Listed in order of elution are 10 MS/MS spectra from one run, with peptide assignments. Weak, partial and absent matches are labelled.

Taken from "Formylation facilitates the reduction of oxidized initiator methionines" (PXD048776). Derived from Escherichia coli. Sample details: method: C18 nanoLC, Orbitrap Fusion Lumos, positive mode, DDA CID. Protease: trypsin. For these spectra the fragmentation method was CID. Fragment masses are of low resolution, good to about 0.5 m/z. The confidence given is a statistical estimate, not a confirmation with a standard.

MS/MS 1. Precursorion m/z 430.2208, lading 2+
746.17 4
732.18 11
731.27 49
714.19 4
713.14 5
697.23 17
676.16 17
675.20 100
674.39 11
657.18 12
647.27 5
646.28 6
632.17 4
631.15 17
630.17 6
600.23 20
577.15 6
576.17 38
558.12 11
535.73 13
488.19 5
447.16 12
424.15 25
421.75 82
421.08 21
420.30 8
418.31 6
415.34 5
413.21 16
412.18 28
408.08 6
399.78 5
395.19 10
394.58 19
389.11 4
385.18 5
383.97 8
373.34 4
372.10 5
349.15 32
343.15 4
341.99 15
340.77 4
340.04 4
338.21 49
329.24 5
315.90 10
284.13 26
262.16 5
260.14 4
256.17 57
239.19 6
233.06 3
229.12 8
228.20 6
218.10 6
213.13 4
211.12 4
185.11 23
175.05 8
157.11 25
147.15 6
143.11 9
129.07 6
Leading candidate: ALVEM(diox)HK (probable, 85%); else another sequence or form (outside chance, 15%)
Assigned peaks: y1-H2O = 129.07, y1 = 147.15, a2 = 157.11, b2 = 185.11, a3 = 256.17, y2 or b3 = 284.13, y5 2+ = 338.21, y6 2+ = 394.58, b4-H2O = 395.19, b4 = 413.21, precursor-H2O 2+ = 421.08, y3 = 447.16, b5-H2O or y4-H2O = 558.12, y4 = 576.17, y4 M+1 = 577.15, y5 = 675.20, y5 M+1 = 676.16

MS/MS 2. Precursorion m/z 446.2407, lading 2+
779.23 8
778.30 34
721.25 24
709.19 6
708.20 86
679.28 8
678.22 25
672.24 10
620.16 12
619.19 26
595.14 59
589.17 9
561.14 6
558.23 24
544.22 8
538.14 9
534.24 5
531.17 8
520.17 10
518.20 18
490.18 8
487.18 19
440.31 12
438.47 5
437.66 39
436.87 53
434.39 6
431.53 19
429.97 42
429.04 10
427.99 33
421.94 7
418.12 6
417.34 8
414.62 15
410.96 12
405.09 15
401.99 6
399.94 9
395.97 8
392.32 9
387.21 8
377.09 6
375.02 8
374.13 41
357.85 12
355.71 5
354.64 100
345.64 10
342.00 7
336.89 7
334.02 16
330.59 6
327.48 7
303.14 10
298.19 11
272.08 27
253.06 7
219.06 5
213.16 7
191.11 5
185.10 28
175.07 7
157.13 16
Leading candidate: IGM(diox)ALAQR (probable, 90%)
Assigned peaks: y1 = 175.07, y2 = 303.14, b3 = 334.02, y3 = 374.13, y3 M+1 = 375.02, a4 = 377.09, b4-H2O = 387.21, b4 = 405.09, precursor-H2O 2+ = 436.87, y4 = 487.18, a5 = 490.18, b5 = 518.20, y5 = 558.23, b6 = 589.17, y6 = 721.25, y7 = 778.30, y7 M+1 = 779.23

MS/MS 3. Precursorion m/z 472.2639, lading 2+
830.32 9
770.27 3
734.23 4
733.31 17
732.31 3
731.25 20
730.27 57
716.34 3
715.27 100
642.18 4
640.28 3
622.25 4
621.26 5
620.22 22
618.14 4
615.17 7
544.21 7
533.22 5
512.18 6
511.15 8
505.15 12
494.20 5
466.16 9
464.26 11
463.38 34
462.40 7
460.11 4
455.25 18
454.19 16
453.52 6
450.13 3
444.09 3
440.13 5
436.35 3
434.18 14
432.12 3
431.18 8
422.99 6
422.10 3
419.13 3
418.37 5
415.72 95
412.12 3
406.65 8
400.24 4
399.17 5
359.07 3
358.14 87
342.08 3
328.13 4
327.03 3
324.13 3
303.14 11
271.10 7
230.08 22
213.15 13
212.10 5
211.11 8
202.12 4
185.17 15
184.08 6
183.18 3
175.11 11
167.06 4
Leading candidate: VIDALQQR with an M+1 precursor (favoured, 70%); else VIDALQQ(deam)R (outside chance, 10%); else VIDALQ(deam)QR (outside chance, 10%); else IPLSDGSVR (outside chance, 5%)
Assigned peaks (first sequence): y1 = 175.11, a2 = 185.17, b2 = 213.15, y2 = 303.14, b3 = 328.13, b4 = 399.17, y3 = 431.18, b5-H2O = 494.20, y4 = 544.21, b6 = 640.28, y6 = 730.27, y6 M+1 = 731.25

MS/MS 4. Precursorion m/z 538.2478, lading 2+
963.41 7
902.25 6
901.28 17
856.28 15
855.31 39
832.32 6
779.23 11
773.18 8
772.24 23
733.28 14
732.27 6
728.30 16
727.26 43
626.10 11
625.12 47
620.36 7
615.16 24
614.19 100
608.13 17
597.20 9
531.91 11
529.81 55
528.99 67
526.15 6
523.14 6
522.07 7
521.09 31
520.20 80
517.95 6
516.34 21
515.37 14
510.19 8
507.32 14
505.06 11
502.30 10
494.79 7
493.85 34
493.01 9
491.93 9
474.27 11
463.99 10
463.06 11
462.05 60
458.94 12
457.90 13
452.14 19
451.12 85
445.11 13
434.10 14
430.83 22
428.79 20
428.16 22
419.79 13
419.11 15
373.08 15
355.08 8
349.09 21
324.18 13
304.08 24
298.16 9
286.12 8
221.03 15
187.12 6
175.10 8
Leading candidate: GM(diox)QLYFER (probable, 85%); else another sequence or form (outside chance, 15%)
Assigned peaks: y1 = 175.10, b2 = 221.03, y2 = 304.08, b3 = 349.09, y6 2+ = 428.16, y3-NH3 or a4 = 434.10, b4-NH3 = 445.11, y3 = 451.12, y3 M+1 = 452.14, b4 = 462.05, b4 M+1 = 463.06, precursor-H2O 2+ = 528.99, y4-NH3 or a5 = 597.20, b5-NH3 = 608.13, y4 = 614.19, y4 M+1 = 615.16, b5 = 625.12, b5 M+1 = 626.10, y5 = 727.26, y5 M+1 = 728.30, b6 = 772.24, b6 M+1 = 773.18, y6 = 855.31, y6 M+1 = 856.28, b7 = 901.28, b7 M+1 = 902.25

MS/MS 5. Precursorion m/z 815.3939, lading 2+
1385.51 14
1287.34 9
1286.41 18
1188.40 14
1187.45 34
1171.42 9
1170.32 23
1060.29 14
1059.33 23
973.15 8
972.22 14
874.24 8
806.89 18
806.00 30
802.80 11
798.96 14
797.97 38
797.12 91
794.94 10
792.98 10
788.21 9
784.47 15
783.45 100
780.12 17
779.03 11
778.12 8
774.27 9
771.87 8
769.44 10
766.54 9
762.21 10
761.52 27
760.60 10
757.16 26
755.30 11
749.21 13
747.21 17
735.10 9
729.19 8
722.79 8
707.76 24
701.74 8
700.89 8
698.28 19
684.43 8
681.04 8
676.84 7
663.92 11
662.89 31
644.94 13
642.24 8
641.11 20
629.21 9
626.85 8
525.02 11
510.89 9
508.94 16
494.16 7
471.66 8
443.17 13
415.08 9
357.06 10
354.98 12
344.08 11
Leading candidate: PM(ox)VVQSSEDFYLAK (probable, 95%)
Assigned peaks: b3 = 344.08, a4 = 415.08, b4 or y7 2+ = 443.17, y4 = 494.16, y5 or b6-NH3 = 641.11, y12-H2O 2+ = 684.43, precursor-H2O 2+ = 806.00, b8 = 874.24, y8 or b9-NH3 = 972.22, y9 = 1059.33, y9 M+1 = 1060.29, y10-NH3 = 1170.32, y10-NH3 M+1 = 1171.42, y10 = 1187.45, y10 M+1 = 1188.40, y11 = 1286.41, y11 M+1 = 1287.34, y12 = 1385.51

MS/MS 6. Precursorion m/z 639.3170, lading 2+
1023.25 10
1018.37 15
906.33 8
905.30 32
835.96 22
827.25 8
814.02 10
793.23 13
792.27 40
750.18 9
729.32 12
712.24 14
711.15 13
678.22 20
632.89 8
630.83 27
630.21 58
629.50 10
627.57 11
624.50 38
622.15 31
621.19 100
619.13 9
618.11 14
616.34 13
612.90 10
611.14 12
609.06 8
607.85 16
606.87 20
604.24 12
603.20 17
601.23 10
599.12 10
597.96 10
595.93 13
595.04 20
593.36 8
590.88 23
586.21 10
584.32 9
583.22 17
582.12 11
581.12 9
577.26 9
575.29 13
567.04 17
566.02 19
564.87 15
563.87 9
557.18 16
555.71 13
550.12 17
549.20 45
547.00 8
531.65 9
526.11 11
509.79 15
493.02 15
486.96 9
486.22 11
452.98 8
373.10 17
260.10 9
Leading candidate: GW(ox)LLNEPNYR (favoured, 75%); else another sequence or form (outside chance, 25%)
Assigned peaks: b2 = 260.10, b3 = 373.10, y7 2+ = 452.98, b4 = 486.22, y8 2+ = 509.79, y4 = 549.20, y4 M+1 = 550.12, b5-NH3 = 583.22, precursor-H2O 2+ = 630.21, y5 = 678.22, b6-NH3 = 712.24, b6 = 729.32, y6 = 792.27, y6 M+1 = 793.23, y7 = 905.30, y7 M+1 = 906.33, y8 = 1018.37

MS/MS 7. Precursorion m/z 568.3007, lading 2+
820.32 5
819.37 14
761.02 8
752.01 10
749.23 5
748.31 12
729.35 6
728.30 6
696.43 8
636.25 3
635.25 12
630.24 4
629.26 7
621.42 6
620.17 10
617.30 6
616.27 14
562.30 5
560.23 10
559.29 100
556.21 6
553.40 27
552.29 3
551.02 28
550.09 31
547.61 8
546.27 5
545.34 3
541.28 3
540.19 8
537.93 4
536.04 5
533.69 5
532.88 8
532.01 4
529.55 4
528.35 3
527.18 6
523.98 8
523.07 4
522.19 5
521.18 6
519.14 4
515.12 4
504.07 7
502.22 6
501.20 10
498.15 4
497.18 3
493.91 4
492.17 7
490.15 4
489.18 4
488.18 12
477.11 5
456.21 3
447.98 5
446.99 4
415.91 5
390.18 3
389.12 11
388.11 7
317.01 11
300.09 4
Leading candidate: W(ox)NAIM(ox)TVLR (uncertain, 45%); else another sequence or form (uncertain, 55%)
Assigned peaks: b2-NH3 = 300.09, b2 = 317.01, b3 = 388.11, y4 = 488.18, y4 M+1 = 489.18, b4 = 501.20, precursor-H2O 2+ = 559.29, a5 = 620.17, y5 = 635.25, y5 M+1 = 636.25, y6 = 748.31, y7 = 819.37

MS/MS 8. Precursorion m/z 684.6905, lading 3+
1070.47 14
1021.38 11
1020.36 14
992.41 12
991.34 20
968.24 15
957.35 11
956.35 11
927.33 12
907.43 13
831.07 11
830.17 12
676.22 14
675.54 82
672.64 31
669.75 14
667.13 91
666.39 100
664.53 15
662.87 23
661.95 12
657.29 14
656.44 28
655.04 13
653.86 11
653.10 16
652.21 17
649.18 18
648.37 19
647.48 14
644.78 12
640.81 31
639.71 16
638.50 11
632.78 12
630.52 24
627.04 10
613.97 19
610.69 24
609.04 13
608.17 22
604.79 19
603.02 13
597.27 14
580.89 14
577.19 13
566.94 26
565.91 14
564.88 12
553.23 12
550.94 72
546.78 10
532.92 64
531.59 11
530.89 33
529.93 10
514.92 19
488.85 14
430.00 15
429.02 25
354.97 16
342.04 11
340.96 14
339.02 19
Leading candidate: no confident match

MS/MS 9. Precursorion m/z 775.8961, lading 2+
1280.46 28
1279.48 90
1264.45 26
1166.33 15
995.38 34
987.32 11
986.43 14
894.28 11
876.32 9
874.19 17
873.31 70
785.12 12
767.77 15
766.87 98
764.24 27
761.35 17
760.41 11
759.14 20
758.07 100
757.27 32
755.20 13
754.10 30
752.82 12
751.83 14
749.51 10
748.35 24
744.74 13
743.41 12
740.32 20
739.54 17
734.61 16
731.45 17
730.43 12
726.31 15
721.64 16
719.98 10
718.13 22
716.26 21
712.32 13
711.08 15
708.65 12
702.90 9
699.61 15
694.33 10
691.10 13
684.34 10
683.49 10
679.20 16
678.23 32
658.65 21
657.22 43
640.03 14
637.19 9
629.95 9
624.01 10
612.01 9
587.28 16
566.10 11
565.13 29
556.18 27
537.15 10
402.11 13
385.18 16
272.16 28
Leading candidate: (+26)-LFDYLTDTGNLPR (probable, 90%)
Assigned peaks: y2 = 272.16, y3 = 385.18, b3 = 402.11, a4 = 537.15, y5 = 556.18, b4 = 565.13, b4 M+1 = 566.10, y6 = 657.22, b5 = 678.23, b5 M+1 = 679.20, b6-H2O = 761.35, precursor-H2O 2+ = 766.87, y8 = 873.31, y8 M+1 = 874.19, b7-H2O = 876.32, b7 = 894.28, y9 = 986.43, y9 M+1 = 987.32, b8 = 995.38, b10 = 1166.33, y11 = 1264.45, b11 = 1279.48, b11 M+1 = 1280.46

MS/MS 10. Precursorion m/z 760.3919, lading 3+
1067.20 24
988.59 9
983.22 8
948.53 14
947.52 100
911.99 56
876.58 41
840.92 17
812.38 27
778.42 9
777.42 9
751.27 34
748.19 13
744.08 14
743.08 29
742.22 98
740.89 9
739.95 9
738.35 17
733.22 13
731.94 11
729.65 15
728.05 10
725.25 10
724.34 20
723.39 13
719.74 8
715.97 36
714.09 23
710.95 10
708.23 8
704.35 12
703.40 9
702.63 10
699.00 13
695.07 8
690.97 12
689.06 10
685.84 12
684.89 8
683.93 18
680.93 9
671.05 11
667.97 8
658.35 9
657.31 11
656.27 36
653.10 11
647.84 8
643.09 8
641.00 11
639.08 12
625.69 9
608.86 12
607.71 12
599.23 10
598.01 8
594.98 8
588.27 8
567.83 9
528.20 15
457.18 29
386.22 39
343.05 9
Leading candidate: VSTGSLIM(diox)VFEVAGEAGAAAPAAK (uncertain, 40%); else another sequence or form (uncertain, 60%)
Assigned peaks: y4 = 386.22, y5 = 457.18, y6 = 528.20, y7 = 599.23, y8 = 656.27, y8 M+1 = 657.31, b13 2+ = 683.93, b16 2+ = 812.38, b17 2+ = 840.92, b18 2+ = 876.58, b19 2+ = 911.99, b20 2+ = 947.52, b23 2+ = 1067.20